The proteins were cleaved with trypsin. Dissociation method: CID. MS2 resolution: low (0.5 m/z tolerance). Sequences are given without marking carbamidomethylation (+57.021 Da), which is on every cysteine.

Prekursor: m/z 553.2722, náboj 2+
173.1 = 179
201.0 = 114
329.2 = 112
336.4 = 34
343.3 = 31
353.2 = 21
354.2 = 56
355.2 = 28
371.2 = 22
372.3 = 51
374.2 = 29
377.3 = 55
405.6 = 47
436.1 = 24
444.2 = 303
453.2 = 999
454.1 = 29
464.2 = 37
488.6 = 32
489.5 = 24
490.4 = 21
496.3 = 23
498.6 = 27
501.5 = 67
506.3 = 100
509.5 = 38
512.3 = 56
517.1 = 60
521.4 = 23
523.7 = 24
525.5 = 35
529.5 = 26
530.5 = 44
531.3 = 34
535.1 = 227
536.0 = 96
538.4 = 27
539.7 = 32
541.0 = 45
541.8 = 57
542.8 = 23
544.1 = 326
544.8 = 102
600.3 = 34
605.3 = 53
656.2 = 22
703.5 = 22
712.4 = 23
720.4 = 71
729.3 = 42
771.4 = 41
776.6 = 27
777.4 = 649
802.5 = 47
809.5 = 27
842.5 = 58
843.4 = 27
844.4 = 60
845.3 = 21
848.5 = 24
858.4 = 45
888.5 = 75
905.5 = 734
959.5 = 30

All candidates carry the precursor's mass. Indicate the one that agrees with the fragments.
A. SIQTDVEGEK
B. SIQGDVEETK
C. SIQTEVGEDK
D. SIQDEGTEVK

SIQGDVEETK, option B. Count of matched b and y ions: 8 for A, 15 for B, 8 for C and 8 for D.

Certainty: near certain
Matched peaks: 173.1 [a2]; 201.0 [b2]; 329.2 [b3]; 377.3 [y3]; 444.2 [y8-H2O 2+]; 453.2 [y8 2+]; 506.3 [y4]; 544.1 [precursor-H2O 2+]; 600.3 [b6]; 605.3 [y5]; 712.4 [b7-NH3]; 720.4 [y6]; 729.3 [b7]; 777.4 [y7]; 858.4 [b8]; 888.5 [y8-NH3]; 905.5 [y8]; 959.5 [b9]